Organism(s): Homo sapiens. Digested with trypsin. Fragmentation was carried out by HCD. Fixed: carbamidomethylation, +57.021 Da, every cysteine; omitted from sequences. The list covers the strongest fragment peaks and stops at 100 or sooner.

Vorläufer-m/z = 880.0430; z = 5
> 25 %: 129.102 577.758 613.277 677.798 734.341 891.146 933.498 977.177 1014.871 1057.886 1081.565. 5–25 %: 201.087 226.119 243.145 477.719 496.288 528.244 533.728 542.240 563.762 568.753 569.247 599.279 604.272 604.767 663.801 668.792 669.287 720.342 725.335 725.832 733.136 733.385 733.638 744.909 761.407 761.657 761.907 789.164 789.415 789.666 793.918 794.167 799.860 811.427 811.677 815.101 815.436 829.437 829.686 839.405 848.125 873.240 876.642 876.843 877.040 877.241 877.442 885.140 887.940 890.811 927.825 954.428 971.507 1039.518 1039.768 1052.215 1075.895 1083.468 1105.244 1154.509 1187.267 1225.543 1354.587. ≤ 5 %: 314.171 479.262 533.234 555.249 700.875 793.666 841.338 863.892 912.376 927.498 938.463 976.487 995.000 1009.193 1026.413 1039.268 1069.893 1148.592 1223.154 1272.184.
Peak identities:
y1-H2O	129.102
EA internal	201.087
b2-NH3	226.119
b2	243.145
AEL internal	314.171
b10 2+	477.719
b5-NH3	479.262
b5	496.288
b11-H2O 2+	533.234
b11-NH3 2+	533.728
b11 2+	542.240
b12-H2O 2+	568.753
b12-NH3 2+	569.247
b12 2+	577.758
b13-H2O 2+	604.272
b13-NH3 2+	604.767
b13 2+	613.277
b14-H2O 2+	668.792
b14-NH3 2+	669.287
b14 2+	677.798
b15-H2O 2+	725.335
b15-NH3 2+	725.832
b15 2+	734.341
b16 2+	799.860
y20 3+	815.101
y20 3+ iso1	815.436
b9	839.405
y21 3+	848.125
b17 2+	863.892
precursor-NH3 5+	876.642
precursor-NH3 5+ iso1	876.843
precursor-NH3 5+ iso2	877.040
precursor-NH3 5+ iso3	877.241
y14 2+	887.940
y22 3+	890.811
y22 3+ iso1	891.146
y23 3+	933.498
y15 2+	938.463
b10	954.428
y24 3+	977.177
y16 2+	995.000
y25 3+	1014.871
y26 3+	1057.886
y27 3+	1081.565
b11	1083.468
y28 3+	1105.244
b12	1154.509
b13	1225.543
b14	1354.587
First choice: KNPGVGNGDDEAAELMQQVNVLKLTVEDLEKERDFYFGK - high
Chemical formula: C192H303N51O65S
Monoisotopic mass: 4395.1693 Da
Explained intensity: 73%
From protein: Microtubule-associated protein RP/EB family member 1 (MAPRE1, Q15691)
Position in protein: 182-220
Neutral mass: 4395.179 Da
Residues the ladder does not order: K1-N2, P3-V5, G6-D9, N20-K23, V26-K39